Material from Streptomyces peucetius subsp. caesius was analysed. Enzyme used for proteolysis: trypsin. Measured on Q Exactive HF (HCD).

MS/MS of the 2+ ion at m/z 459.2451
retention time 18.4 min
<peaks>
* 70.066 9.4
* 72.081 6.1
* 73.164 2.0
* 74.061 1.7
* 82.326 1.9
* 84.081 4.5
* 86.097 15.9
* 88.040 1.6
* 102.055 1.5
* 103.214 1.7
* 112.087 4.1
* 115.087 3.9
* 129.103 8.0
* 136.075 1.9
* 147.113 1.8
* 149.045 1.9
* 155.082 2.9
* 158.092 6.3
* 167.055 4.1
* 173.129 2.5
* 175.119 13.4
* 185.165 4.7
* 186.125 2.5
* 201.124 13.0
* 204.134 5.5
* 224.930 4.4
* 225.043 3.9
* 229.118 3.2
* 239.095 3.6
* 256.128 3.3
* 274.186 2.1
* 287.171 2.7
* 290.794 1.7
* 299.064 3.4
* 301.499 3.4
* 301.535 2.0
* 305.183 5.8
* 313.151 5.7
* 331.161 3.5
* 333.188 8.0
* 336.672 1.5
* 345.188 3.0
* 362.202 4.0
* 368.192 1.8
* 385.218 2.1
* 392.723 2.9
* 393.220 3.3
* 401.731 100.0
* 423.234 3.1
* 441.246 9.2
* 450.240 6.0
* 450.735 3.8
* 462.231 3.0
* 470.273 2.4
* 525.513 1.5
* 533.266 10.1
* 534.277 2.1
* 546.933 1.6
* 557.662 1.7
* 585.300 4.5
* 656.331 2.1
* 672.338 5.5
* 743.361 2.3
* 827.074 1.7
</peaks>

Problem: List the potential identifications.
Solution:
* DLRAEASR	99%

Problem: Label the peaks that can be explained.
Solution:
* 86.10 = immonium L/I
* 88.04 = a1
* 102.06 = immonium E
* 112.09 = immonium R-NH3
* 158.09 = y1-NH3
* 175.12 = y1
* 201.12 = a2
* 229.12 = b2
* 333.19 = y3
* 336.67 = y6-NH3++
* 345.19 = y6++
* 368.19 = b3-NH3
* 385.22 = b3
* 392.72 = y7-H2O++
* 393.22 = y7-NH3++
* 401.73 = y7++
* 450.24 = prec-H2O++
* 450.74 = prec-NH3++
* 462.23 = y4
* 470.27 = int(LRAE)
* 533.27 = y5
* 585.30 = b5
* 656.33 = b6
* 672.34 = y6-NH3
* 743.36 = b7

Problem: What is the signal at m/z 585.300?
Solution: The peak at m/z 585.300 belongs to b5, i.e. the first 5 residues (DLRAE), charge 1+.

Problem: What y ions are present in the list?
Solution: y1, y3, y4, y5, y6 and y7.

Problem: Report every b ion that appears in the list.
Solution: b2, b3, b5, b6 and b7.

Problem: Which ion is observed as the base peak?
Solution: At m/z 401.731 the ion is y7++, which denotes the last 7 residues (LRAEASR), charge 2+.